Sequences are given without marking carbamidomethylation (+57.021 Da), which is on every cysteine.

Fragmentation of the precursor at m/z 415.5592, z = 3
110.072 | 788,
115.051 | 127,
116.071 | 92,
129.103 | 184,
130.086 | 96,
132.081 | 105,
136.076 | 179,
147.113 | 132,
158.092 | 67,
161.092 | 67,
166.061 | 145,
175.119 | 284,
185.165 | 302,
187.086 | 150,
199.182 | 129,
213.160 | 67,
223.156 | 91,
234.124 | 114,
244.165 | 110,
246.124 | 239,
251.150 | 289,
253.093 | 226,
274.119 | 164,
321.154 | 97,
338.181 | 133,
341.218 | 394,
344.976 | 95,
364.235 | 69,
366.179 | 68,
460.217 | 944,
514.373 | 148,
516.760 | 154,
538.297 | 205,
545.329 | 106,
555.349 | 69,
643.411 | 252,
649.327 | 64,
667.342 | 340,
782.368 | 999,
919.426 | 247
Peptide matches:
1. VLLHDESIYR, 99%
Formula: C56H89N15O17; Calculated mass: 1243.6561 Da; Explained intensity: 66%; Bond coverage: 7 of 9; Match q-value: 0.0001; Precursor neutral mass: 1243.656 Da; Order not fixed by the main ion series: V1-L2, S7-I8
Ions assigned:
175.119 y1
338.181 y2
538.297 y4
667.342 y5
782.368 y6
919.426 y7
460.217 y7++
516.760 y8++
213.160 b2
158.092 y1-NH3
321.154 y2-NH3
649.327 y5-H2O
185.165 a2
223.156 int. LH-CO
251.150 int. LH
253.093 int. HD
364.235 int. LLH
366.179 int. LHD
110.072 Imm-H
136.076 Imm-Y

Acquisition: The protease used was trypsin. The spectra were recorded on Q Exactive.